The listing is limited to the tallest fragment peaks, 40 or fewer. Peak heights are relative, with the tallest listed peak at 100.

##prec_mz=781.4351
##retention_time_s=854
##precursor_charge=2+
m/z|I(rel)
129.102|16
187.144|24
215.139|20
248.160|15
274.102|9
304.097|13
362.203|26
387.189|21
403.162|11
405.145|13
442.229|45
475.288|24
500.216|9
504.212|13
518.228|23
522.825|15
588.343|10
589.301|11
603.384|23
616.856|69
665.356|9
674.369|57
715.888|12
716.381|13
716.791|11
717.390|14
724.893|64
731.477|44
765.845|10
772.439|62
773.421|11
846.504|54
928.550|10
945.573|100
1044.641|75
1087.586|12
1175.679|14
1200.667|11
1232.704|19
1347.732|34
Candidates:
- LTDGMVVDKKLNTK	0.99
Mods: none
Elemental formula: C67H120N18O22S
Error: +0.7 ppm
From protein: Glycoside hydrolase family 31 (Amuc_1008, B2UQU9)
Protein's organism: Akkermansia muciniphila
Precursor neutral mass: 1560.856 Da
Residues whose order the peaks leave open: T13-K14
Fragment matches:
248.160 → y2 +TK
362.203 → y3 +N
475.288 → y4 +L
603.384 → y5 +K
731.477 → y6 +K
846.504 → y7 +D
945.573 → y8 +V
1044.641 → y9 +V
522.825 → y9 2+
1175.679 → y10 +M
588.343 → y10 2+
1232.704 → y11 +G
616.856 → y11 2+
1347.732 → y12 +D
674.369 → y12 2+
724.893 → y13 2+ +T
215.139 → b2 +LT
387.189 → b4 +DG
518.228 → b5 +M
1087.586 → b10
1200.667 → b11 +L
129.102 → y1-H2O
928.550 → y8-NH3
715.888 → y13-H2O 2+
716.381 → y13-NH3 2+
500.216 → b5-H2O
187.144 → a2
274.102 → int(TDG)
304.097 → int(DGM)
403.162 → int(DGMV)
405.145 → int(TDGM)

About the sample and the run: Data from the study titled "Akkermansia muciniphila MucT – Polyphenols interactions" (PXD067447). Source organism: Akkermansia muciniphila ATCC BAA-835. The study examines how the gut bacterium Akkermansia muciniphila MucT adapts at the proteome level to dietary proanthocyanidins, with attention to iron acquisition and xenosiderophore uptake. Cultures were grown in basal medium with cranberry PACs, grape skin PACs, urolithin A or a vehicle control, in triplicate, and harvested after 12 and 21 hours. The sample: strain: MucT (ATCC BAA-835); material: cells; medium: basal medium; treatment: vehicle control; time: 12 h. Enzymatic digestion was performed using trypsin. Peptides were fragmented with HCD and the spectra were recorded on Orbitrap Exploris 480.